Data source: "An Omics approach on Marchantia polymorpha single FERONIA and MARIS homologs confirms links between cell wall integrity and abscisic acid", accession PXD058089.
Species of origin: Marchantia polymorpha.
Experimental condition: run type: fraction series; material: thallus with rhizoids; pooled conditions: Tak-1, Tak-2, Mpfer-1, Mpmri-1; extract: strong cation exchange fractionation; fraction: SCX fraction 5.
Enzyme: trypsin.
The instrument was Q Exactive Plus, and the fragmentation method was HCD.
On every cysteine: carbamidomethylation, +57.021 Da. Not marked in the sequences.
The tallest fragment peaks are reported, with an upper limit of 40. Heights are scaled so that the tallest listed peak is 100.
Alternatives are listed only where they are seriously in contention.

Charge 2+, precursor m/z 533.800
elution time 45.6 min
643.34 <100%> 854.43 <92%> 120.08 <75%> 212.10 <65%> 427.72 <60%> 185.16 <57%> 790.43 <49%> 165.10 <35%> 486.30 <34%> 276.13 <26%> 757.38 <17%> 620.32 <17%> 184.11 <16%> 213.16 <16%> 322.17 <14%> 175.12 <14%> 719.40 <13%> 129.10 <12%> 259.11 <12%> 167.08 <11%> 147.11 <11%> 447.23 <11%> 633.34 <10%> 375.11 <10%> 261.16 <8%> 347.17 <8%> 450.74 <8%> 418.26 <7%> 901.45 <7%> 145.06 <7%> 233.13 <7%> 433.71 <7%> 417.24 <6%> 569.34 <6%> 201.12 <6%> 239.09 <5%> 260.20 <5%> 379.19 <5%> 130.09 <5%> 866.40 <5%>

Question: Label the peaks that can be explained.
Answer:
y1 +R 175.12
y3 +LE 417.24
y5 +PE 643.34
y5^2+ 322.17
y6 +N 757.38
y6^2+ 379.19
y7 +P 854.43
y7^2+ 427.72
b2 +IV 213.16
a2 185.16
internal PN-28 184.11
internal PN 212.10

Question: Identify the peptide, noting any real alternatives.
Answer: IVPNPELER - 0.99
Probable co-eluting peptide: FQAVSDSALK, charge 2, m/z 533.28; its peaks: y1 147.11, y2 260.20, b2 276.13, b3 347.17, y4 418.26, y6 620.32, y7 719.40, y8 790.43